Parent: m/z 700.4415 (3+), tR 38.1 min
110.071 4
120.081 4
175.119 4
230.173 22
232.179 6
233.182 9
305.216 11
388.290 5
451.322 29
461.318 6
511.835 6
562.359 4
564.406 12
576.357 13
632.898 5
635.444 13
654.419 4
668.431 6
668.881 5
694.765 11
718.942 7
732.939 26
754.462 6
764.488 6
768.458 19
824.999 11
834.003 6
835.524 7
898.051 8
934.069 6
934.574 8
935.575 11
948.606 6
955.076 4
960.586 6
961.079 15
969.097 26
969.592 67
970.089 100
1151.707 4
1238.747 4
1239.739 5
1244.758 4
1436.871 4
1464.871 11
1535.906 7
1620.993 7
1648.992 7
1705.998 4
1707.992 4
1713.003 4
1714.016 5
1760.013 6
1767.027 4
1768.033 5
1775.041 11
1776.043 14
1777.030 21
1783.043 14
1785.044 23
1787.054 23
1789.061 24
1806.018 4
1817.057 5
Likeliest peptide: [+304.2071]-RK[+304.2071]EELAEALK[+304.2071]
Confidence: confident
Close rivals: none
Chemical formula: C75[13C]21H166N18[15N]6O26
Monoisotopic mass: 2098.2932 Da
Share of listed intensity explained: 29%
Bonds covered: 8 of 9
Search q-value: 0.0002
From protein: DNA replication licensing factor MCM4 (MCM4, P33991)
Labelled peaks: 305.216 = tag ion | 451.322 = y1 | 461.318 = b1 | 511.835 = b3++ | 564.406 = y2 | 576.357 = b4++ | 632.898 = b5++ | 635.444 = y3 | 694.765 = precursor-NH3+++ | 732.939 = b7++ | 764.488 = y4 | 768.458 = b8++ | 824.999 = b9++ | 835.524 = y5 | 948.606 = y6 | 1151.707 = b4 | 1436.871 = a7 | 1464.871 = b7 | 1535.906 = b8 | 1620.993 = y9-H2O | 1648.992 = b9

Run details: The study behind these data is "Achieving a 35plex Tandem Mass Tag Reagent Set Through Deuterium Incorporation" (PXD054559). Sampled organism(s): Homo sapiens. Protein cleavage by trypsin. Dissociation method: HCD.